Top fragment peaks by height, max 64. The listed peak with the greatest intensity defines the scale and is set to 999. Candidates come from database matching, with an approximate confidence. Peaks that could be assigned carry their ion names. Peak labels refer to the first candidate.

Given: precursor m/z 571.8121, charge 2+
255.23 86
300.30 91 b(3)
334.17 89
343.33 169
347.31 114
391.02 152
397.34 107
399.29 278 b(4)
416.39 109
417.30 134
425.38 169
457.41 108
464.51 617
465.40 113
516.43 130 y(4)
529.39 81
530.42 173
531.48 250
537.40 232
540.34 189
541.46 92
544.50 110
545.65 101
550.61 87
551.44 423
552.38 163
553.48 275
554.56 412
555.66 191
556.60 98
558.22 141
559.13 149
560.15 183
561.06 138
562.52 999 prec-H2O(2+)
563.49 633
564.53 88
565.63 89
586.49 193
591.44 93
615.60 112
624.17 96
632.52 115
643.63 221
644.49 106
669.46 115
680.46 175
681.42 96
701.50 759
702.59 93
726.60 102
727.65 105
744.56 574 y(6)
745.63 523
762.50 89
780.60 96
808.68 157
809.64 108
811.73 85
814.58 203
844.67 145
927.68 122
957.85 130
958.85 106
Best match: ANNVEVIVER
How sure: moderate
Observed mass: 1141.610 Da

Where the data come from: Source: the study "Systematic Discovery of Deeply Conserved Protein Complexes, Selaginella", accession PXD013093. Taxonomy: Selaginella moellendorffii. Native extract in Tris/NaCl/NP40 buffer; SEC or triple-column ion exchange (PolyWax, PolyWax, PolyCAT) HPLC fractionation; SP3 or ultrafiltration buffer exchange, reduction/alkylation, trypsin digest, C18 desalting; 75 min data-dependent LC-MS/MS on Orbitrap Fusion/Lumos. Recorded for this sample: run type: fraction series; material: green tissue; extract: native protein extract, size exclusion chromatography; fraction: SEC fraction 06. The proteins had been digested by trypsin. MS/MS acquired on Orbitrap Fusion Lumos. Expect fragment mass errors of up to 0.5 m/z.